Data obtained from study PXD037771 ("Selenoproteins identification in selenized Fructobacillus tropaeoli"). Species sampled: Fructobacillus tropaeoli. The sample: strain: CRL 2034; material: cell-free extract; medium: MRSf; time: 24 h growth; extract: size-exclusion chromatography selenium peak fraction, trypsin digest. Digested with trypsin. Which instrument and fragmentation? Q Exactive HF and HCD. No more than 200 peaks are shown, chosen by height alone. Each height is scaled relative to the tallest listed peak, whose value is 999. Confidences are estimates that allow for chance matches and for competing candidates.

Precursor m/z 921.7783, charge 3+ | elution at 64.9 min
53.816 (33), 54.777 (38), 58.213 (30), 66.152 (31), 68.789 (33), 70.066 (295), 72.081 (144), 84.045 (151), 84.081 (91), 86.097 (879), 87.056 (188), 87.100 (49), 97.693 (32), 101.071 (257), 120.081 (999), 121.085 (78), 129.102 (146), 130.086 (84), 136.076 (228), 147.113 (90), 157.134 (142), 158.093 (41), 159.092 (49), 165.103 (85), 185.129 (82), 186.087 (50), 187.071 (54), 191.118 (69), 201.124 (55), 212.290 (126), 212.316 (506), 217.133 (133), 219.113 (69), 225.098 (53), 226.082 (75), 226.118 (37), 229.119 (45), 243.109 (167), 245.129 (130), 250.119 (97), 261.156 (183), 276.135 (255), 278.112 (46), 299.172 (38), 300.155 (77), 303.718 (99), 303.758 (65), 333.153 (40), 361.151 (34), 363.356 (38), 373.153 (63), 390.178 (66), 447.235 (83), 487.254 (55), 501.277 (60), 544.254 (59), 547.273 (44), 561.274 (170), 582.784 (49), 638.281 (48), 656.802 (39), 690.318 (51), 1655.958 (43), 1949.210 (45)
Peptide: ALSNHDIDLNAFQNYPFLENWNK
Est. probability: 90%
Other contenders: -
Elemental formula: C126H179N33O38; Calculated mass: 2762.3089 Da; Precursor mass error: +1.5 ppm; Explained intensity: 76%; From protein: Lipoprotein (FTRO_0060640, A0A3F3HAB5); Position in protein: 79-101; Taxon: Fructobacillus tropaeoli; Observed mass: 2762.313 Da
Fragment matches:
147.113	y(1)+
261.156	y(2)+
447.235	y(3)+
561.274	y(4)+
690.318	y(5)+
185.129	b(2)+
638.281	b(6)+
547.273	b(10)++
582.784	b(11)++
129.102	y(1)-H2O+
130.086	y(1)-NH3+
544.254	y(4)-NH3+
157.134	a(2)+
158.093	internal-NA-CO
186.087	internal-NA
191.118	internal-AF-CO
201.124	internal-LS
217.133	internal-PF-CO
219.113	internal-AF
229.119	internal-DI
243.109	internal-QN
245.129	internal-PF
250.119	internal-NY-CO
276.135	internal-FQ
278.112	internal-NY
299.172	internal-LNA
333.153	internal-NAF
390.178	internal-FQN
487.254	internal-PFLE
70.066	Imm-P
84.045	Imm-E-H2O
84.081	Imm-K-NH3
86.097	Imm-L/I
87.056	Imm-N
101.071	Imm-Q
120.081	Imm-F
136.076	Imm-Y
159.092	Imm-W
87.100	Imm-L/I isotope
121.085	Imm-F isotope